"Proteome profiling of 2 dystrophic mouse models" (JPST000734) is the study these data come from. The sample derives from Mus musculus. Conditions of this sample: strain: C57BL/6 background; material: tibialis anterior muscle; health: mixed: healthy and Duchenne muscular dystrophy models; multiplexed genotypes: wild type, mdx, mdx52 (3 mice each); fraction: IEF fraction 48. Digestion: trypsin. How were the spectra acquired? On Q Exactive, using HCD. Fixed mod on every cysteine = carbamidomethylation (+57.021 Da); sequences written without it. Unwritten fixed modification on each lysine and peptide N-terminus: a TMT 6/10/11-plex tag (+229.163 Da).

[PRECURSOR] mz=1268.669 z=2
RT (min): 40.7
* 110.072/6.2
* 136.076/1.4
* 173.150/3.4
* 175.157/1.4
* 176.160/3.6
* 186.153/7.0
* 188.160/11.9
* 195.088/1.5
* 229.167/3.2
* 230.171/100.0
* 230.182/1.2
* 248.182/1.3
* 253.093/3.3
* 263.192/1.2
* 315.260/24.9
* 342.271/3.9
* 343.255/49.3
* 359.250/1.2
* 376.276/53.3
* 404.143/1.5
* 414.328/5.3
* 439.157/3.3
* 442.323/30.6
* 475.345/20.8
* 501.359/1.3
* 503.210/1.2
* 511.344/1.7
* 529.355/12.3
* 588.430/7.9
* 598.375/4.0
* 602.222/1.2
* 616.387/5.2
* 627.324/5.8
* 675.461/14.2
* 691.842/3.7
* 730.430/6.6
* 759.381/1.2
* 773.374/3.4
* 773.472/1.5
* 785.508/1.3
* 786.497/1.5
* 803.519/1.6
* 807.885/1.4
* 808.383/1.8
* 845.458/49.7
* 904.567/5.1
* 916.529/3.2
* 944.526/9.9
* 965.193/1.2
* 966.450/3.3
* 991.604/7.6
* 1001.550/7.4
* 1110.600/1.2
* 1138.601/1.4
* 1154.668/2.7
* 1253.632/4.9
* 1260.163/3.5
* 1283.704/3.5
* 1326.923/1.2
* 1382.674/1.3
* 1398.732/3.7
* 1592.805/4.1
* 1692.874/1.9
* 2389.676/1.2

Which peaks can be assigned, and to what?
- y1 +K, 376.276
- y2 +V, 475.345
- y3 +L, 588.430
- y4 +S, 675.461
- y5 +Q, 803.519
- y6 +T, 904.567
- y7 +S, 991.604
- y8 +Y, 1154.668
- y9 +E, 1283.704
- y10 +D, 1398.732
- y12 +GH, 1592.805
- b1 +I, 343.255
- b2 +V, 442.323
- b3 +S, 529.355
- b4 +S, 616.387
- b5 +N, 730.430
- b6 +D, 845.458
- b7 +V, 944.526
- b8 +G, 1001.550
- b9 +H, 1138.601
- b10 +D, 1253.632
- b10^2+, 627.324
- b11 +E, 1382.674
- b11^2+, 691.842
- b12^2+ +Y, 773.374
- y1-17, 359.250
- y5-18, 785.508
- y5-17, 786.497
- b3-18, 511.344
- b4-18, 598.375
- b13-18^2+, 807.885
- b13-17^2+, 808.383
- b16-17^2+, 966.450
- a1, 315.260
- a2, 414.328
- a3, 501.359
- a7, 916.529
- precursor-17^2+, 1260.163
- int GH, 195.088
- int HD, 253.093
- int SSND, 404.143
- int GHDE, 439.157
- immonium H, 110.072
- immonium Y, 136.076
- cleaved tag, 230.171

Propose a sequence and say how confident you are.
IVSSNDVGHDEYSTQSLVK
Probability correct: 99%
Not ruled out: none close

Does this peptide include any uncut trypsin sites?
Zero missed sites.